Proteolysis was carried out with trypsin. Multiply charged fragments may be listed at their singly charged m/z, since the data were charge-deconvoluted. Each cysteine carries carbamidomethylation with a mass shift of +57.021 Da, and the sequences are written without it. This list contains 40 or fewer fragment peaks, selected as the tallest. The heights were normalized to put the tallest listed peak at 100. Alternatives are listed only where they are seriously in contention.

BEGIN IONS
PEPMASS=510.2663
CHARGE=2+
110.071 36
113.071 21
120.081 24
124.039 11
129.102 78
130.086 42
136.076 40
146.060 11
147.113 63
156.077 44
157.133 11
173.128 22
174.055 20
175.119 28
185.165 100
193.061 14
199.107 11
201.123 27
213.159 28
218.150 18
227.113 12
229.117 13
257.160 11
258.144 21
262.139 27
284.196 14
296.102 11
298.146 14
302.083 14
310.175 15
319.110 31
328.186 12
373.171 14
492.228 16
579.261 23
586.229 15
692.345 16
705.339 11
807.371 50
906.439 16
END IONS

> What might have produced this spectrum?
IVDLSTEDK 0.99

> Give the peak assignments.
[(129.102, "y1-H2O"), (130.086, "y1-NH3"), (147.113, "y1"), (173.128, "internal LS-CO"), (185.165, "a2"), (201.123, "internal LS"), (213.159, "b2"), (229.117, "internal DL"), (262.139, "y2"), (310.175, "b3-H2O"), (328.186, "b3"), (373.171, "y3-H2O"), (492.228, "y4"), (579.261, "y5"), (692.345, "y6"), (807.371, "y7"), (906.439, "y8")]

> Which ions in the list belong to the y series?
y1, y2, y4, y5, y6, y7 and y8.